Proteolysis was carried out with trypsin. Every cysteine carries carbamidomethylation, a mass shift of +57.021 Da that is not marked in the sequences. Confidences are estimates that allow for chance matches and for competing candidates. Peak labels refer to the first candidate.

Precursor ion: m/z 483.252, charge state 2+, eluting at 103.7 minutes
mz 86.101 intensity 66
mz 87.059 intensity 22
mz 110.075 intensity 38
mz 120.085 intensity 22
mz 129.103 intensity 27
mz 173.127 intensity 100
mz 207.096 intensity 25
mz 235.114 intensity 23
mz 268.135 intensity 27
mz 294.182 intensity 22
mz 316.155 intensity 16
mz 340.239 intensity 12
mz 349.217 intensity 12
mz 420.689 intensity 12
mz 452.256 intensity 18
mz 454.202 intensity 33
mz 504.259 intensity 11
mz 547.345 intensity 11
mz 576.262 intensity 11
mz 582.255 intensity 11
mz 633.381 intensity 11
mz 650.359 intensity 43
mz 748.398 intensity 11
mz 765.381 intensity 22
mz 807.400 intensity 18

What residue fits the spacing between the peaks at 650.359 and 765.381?
A gap of 115.022 fits aspartate (D), residue mass 115.027.

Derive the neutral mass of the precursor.
The m/z less the proton mass (1.00728), all multiplied by 2, is 964.489 Da.

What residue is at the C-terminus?
Lysine, K.

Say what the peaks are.
294.182 -> y2+, 452.256 -> y4+, 650.359 -> y6+, 765.381 -> y7+, 316.155 -> b3+, 129.103 -> y1-H2O+, 173.127 -> a2+, 120.085 -> immonium F

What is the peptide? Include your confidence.
SIDPTSAFK [0.99]

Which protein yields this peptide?
tRNA dimethylallyltransferase (miaA, A0AAE7APZ6, Helicobacter pylori), residues 150 to 158.

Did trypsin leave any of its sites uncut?
Missed cleavages: none.

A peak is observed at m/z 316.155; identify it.
m/z 316.155 is identified as b3+, representing the first 3 residues (SID), charge 1+.

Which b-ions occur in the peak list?
b3.